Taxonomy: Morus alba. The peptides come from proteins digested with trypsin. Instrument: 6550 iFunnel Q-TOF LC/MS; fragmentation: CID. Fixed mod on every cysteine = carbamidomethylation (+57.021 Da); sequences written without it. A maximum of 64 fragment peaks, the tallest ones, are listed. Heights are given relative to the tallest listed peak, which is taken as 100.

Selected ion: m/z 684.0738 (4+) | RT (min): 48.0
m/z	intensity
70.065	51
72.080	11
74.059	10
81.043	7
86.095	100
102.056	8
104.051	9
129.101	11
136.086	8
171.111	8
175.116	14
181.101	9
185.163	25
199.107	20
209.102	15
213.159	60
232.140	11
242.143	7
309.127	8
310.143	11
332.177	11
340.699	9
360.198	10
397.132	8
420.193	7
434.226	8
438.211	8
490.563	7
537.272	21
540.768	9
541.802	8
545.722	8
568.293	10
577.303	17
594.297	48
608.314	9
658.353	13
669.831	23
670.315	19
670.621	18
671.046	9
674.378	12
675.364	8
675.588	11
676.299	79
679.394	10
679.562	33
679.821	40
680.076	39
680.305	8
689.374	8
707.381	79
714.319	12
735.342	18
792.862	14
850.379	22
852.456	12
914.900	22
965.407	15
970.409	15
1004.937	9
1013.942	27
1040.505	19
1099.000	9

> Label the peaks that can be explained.
70.065 -> imm(P), 72.080 -> imm(V), 74.059 -> imm(T), 86.095 -> imm(L/I), 102.056 -> imm(E), 104.051 -> imm(M), 171.111 -> int(AV), 175.116 -> y1, 199.107 -> int(PT), 209.102 -> b2, 232.140 -> y2, 309.127 -> int(GHN), 360.198 -> y4, 420.193 -> b5-H2O, 438.211 -> b5, 490.563 -> y15³⁺, 537.272 -> b6, 594.297 -> b7, 658.353 -> y7, 669.831 -> y14²⁺, 676.299 -> y20³⁺, 679.562 -> p-H2O⁴⁺, 679.821 -> p-NH3⁴⁺, 680.076 -> p-NH3⁴⁺ M+1, 689.374 -> b8-H2O, 707.381 -> b8, 735.342 -> y15²⁺, 792.862 -> y16²⁺, 850.379 -> y17²⁺, 852.456 -> y9, 914.900 -> y18²⁺, 965.407 -> y19²⁺, 1004.937 -> y20-H2O²⁺, 1013.942 -> y20²⁺, 1099.000 -> y22²⁺

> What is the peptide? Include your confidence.
- AHGTAVGLPTEDDMGNSEVGHNALGAGR (0.99)

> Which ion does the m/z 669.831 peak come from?
m/z 669.831 is y14²⁺: the last 14 residues (GNSEVGHNALGAGR), charge 2+.

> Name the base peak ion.
m/z 86.095 is due to imm(L/I), that is, the immonium ion of leucine or isoleucine.